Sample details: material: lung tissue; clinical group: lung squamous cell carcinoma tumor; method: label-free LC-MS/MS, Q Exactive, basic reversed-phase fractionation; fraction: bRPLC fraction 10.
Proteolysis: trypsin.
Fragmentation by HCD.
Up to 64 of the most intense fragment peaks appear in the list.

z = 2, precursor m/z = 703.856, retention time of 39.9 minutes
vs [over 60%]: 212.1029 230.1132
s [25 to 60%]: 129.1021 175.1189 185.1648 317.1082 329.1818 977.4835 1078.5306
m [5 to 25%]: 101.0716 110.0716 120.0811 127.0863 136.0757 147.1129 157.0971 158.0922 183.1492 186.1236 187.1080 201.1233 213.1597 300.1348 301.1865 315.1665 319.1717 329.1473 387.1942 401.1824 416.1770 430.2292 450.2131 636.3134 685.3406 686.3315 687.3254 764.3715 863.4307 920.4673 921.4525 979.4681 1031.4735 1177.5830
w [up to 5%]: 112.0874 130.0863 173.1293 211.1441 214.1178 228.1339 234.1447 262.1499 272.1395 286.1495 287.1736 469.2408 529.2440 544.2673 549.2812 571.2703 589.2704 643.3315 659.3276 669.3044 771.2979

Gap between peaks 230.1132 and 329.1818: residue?
The gap is 99.0686, which matches valine (V), residue mass 99.0684.

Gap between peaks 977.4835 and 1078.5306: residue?
A difference of 101.0471 is observed; it matches threonine (T), residue mass 101.0477.

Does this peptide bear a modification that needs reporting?
Reportable modification: yes; carbamylation on the N-terminus.

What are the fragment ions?
y1 +R 175.12, y2 +S 262.15, y3 +G 319.17, y4 +M 450.21, y5 +V 549.28, y6 +S 636.31, y7 +Q 764.37, y9 +GV 920.47, y10 +G 977.48, y11 +T 1078.53, b2 +[Carbamyl]-SV 230.11, b3 +V 329.18, b4 +T 430.23, b6 +GG 544.27, y1-NH3 158.09, b2-H2O 212.10, b5-H2O 469.24, a3 301.19, int. GV-CO 129.10, int. GV 157.10, int. VT-CO 173.13, int. SV 187.11, int. VT 201.12, int. GGV 214.12, int. VQ 228.13, int. VQS 315.17, imm Q 101.07, imm R-NH3 112.09

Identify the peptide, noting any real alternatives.
[Carbamyl]-SVVTGGVQSVMGSR
Posterior probability: 99%
Runners-up: -

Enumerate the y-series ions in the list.
y1, y2, y3, y4, y5, y6, y7, y9, y10 and y11.

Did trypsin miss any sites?
Zero.

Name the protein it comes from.
Perilipin-3 (PLIN3, O60664), residues 167 to 180.

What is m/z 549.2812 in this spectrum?
Peak at m/z 549.2812, assigned y5: the last 5 residues (VMGSR), charge 1+.